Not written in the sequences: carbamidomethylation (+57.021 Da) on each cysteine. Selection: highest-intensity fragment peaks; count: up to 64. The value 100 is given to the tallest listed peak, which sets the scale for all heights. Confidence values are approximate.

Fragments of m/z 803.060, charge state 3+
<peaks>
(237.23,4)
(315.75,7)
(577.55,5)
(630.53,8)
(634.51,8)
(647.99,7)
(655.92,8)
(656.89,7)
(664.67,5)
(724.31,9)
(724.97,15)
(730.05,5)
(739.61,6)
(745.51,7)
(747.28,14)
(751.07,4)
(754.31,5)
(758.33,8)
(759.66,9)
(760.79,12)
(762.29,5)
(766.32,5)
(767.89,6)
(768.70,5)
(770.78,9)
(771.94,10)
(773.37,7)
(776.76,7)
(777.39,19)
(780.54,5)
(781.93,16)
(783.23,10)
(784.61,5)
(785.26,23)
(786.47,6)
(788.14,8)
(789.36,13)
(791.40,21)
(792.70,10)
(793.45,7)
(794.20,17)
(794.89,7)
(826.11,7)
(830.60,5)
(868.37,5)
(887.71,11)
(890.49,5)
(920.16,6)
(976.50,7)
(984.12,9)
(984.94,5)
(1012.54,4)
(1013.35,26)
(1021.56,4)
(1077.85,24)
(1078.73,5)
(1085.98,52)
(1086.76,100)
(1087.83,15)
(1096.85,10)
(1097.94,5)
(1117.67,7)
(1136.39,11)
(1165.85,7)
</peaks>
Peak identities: no ion series assigned
Call: unidentified

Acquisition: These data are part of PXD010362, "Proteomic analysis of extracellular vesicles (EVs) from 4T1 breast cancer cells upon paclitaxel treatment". The specimen is from Mus musculus. Sample details: strain: 4T1; material: extracellular vesicles; treatment: paclitaxel; time: 72 h; medium: EV-depleted medium with 5% FBS. What were the spectra measured on? LTQ Orbitrap Elite. The fragment scans are low resolution (about ±0.5 m/z).